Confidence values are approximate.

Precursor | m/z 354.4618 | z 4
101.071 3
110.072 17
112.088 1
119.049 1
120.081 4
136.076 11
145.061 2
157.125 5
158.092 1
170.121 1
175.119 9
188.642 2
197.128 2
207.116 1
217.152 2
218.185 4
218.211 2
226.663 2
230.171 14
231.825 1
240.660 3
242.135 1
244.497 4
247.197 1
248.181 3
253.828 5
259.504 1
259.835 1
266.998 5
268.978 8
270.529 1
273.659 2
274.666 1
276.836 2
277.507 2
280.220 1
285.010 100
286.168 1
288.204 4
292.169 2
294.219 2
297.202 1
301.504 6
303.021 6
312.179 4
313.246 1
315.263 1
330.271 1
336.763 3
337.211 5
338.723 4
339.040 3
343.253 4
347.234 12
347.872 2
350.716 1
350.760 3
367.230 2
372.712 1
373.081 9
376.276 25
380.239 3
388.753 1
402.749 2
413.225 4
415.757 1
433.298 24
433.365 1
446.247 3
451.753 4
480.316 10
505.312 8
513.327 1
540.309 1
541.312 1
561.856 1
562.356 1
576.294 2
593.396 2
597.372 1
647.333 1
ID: [TMT6plex]-IHLM[Oxidation]QNGK[TMT6plex]
Posterior probability: 0.95
Close rivals: none
Modified residues: a TMT 6/10/11-plex tag on the N-terminus, oxidation on M4 and a TMT 6/10/11-plex tag on K8
Precursor error: +0.9 ppm
Share of listed intensity explained: 27%
Neutral mass: 1413.818 Da
Peak assignments:
y(1) 376.276
y(2) 433.298
imm H 110.072
intact tag 230.171
b(2) 480.316
b(1) 343.253
imm Q 101.071
b(2)^2 240.660
b(3) 593.396
y(2)^2 217.152
y(1)^2 188.642
b(3)^2 297.202
a(1) 315.263

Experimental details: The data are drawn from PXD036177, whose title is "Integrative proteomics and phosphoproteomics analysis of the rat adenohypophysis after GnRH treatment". Sample organism: Rattus norvegicus. The sample: material: adenohypophysis; multiplexed conditions: negative control and GnRH (gonadorelin) treated. For digestion, trypsin was used. Instrument: Q Exactive HF; fragmentation: HCD.